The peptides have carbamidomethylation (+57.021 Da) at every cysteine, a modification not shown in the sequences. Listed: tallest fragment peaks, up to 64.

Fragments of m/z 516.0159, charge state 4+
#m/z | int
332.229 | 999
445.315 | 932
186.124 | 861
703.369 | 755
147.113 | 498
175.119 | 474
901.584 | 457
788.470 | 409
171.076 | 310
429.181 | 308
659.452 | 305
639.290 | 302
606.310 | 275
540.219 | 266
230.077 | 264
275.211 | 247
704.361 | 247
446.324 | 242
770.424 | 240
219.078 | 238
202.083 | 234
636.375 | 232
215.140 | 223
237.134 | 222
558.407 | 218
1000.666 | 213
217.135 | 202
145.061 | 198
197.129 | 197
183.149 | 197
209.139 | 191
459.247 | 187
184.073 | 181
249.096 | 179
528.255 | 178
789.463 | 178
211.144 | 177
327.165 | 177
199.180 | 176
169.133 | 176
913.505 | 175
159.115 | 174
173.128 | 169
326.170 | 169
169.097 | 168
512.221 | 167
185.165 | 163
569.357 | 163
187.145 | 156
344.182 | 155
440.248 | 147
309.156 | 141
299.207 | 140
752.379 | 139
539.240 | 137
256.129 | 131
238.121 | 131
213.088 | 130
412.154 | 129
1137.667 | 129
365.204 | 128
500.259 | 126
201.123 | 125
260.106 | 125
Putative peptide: GSNDMQYQHVIETLIGKK - 99%
Chemical formula: C89H145N25O29S
Backbone bonds with an ion: 10 of 17
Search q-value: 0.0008
Observed mass: 2060.034 Da
Residues the ladder does not order: G1-S2, N3-Q8, I11-E12
Ion assignments:
147.113 y1
275.211 y2
332.229 y3
445.315 y4
558.407 y5
659.452 y6
901.584 y8
1000.666 y9
569.357 y10++
145.061 b2
770.424 y13-NH3++
344.182 int. IET

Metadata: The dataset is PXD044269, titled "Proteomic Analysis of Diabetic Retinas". The sample was taken from Mus musculus. Recorded for this sample: strain: C57BL/6J; material: retina; extract: global proteome (no glycan enrichment). Proteins were proteolysed with trypsin. Measured on LTQ Orbitrap Velos (HCD).